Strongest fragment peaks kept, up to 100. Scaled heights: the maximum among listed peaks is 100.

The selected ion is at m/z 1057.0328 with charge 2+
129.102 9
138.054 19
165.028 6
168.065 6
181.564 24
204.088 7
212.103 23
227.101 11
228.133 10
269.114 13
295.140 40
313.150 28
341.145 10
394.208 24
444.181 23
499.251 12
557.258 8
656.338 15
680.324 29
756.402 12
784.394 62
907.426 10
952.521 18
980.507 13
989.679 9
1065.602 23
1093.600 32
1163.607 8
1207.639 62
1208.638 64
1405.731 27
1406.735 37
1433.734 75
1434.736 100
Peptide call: RN[+0.9840]GDIVQPVLNPEPNTVSY (prob. 95%)
Formula: C92H145N25O32; Explained intensity: 81%; Bond coverage: 9 of 18; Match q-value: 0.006; Precursor neutral mass: 2112.051 Da
Fragment assignments:
269.114 → y2
295.140 → int PNT-H2O
313.150 → int PNT
341.145 → int NPE
444.181 → b4
499.251 → int PNTVS
557.258 → b5
656.338 → b6
680.324 → y6
756.402 → a7
784.394 → b7
952.521 → a9
980.507 → b9
1065.602 → a10
1093.600 → b10
1207.639 → b11
1208.638 → b11 iso1
1405.731 → a13
1406.735 → a13 iso1
1433.734 → b13
1434.736 → b13 iso1

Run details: The sample comes from Homo sapiens. Sarkosyl-insoluble, pronase-treated TDP-43 filaments dissolved in HFIP, reduced, alkylated, chymotrypsin-digested, STAGE-tip fractionated; nanoLC C18 (HSS T3) on Orbitrap Eclipse, DDA HCD MS2. enzyme=chymotrypsin. Spectra were acquired by HCD fragmentation; the instrument was Orbitrap Eclipse.